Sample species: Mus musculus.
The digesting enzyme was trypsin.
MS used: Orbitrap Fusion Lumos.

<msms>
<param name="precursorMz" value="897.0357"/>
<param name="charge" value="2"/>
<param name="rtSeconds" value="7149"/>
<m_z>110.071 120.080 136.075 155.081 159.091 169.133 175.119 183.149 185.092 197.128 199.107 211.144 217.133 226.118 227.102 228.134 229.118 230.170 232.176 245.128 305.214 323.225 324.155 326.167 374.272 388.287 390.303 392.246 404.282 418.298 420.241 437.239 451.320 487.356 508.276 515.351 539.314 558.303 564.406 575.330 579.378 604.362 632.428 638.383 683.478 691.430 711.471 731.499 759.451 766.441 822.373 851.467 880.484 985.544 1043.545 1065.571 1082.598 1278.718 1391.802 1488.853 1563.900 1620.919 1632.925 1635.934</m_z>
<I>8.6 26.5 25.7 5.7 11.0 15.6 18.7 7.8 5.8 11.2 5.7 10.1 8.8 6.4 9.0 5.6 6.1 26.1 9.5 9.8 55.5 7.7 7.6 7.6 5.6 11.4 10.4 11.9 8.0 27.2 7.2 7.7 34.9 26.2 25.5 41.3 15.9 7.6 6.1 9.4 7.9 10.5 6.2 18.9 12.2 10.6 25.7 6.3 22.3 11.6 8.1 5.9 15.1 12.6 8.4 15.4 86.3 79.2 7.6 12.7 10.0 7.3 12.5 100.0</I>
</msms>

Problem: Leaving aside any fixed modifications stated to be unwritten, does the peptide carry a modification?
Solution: Yes. To be listed: a TMTpro tag on the N-terminus.

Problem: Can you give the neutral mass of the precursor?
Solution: 1792.057 Da; that is (m/z − 1.00728) times 2.

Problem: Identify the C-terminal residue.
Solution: R (arginine).

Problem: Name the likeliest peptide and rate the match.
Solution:
* [TMTpro]-PLPVPPELAPFVGR - firm

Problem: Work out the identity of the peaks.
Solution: 120.080 is imm(F), 175.119 is y1, 305.214 is tag ion, 324.155 is PPE internal, 374.272 is a1, 437.239 is PPEL internal, 487.356 is a2, 508.276 is PPELA internal, 515.351 is b2, 558.303 is y5-NH3, 575.330 is y5, 683.478 is a4, 711.471 is b4, 759.451 is y7, 985.544 is y9, 1065.571 is y10-NH3, 1082.598 is y10, 1278.718 is y12, 1391.802 is y13

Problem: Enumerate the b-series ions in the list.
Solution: b2 and b4.

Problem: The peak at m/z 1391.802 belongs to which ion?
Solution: m/z 1391.802 represents y13, namely the last 13 residues (LPVPPELAPFVGR), charge 1+.

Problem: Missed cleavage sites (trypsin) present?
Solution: Count: 0.